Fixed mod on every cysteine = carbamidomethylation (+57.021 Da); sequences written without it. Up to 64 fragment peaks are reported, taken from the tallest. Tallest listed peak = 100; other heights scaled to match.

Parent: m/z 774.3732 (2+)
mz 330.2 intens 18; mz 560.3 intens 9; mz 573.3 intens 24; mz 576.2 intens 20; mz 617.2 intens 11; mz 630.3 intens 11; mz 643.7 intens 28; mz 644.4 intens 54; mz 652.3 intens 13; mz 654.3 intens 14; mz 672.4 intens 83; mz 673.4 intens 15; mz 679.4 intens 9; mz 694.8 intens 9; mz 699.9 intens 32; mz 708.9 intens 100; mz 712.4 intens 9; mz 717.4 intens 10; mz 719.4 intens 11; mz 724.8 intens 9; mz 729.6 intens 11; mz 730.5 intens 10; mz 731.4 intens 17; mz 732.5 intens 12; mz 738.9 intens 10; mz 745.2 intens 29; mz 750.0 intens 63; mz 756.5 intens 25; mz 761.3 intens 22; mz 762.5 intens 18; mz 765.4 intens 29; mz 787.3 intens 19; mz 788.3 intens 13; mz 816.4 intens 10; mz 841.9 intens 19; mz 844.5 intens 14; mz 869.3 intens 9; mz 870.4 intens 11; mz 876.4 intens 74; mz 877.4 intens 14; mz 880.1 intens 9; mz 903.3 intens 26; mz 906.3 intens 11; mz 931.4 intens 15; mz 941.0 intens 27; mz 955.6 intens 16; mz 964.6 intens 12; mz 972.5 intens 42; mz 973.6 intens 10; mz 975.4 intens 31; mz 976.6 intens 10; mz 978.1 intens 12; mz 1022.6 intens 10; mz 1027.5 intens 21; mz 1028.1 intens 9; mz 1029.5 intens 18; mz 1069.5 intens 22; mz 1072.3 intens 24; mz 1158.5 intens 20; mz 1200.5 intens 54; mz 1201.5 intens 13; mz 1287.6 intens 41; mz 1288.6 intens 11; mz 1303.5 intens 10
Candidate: VTFPQVDGQWEEL - 99%
Chemical formula: C71H102N16O23
Theoretical neutral mass: 1546.7304 Da
Share of listed intensity explained: 42%
Cleavages seen: 8 of 12
Order not shown by the fragments: V1-F3, P4-Q5, E12-L13
Ions assigned: 576.2 is y4, 761.3 is y6, 876.4 is y7, 975.4 is y8, 1200.5 is y10, 573.3 is b5, 672.4 is b6, 787.3 is b7, 844.5 is b8, 972.5 is b9, 1158.5 is b10, 1287.6 is b11, 330.2 is b3-H2O, 654.3 is b6-H2O, 816.4 is a8, 765.4 is precursor-H2O^2+, 673.4 is b6 iso1, 877.4 is y7 iso1, 973.6 is b9 iso1, 976.6 is y8 iso1, 1201.5 is y10 iso1, 1288.6 is b11 iso1

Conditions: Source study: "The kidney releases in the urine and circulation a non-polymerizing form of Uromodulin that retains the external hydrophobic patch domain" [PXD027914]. Taxonomy: Homo sapiens. Proteins were subjected to digestion with chymotrypsin. Peptide fragmentation: CID. MS2 resolution: low (0.5 m/z tolerance).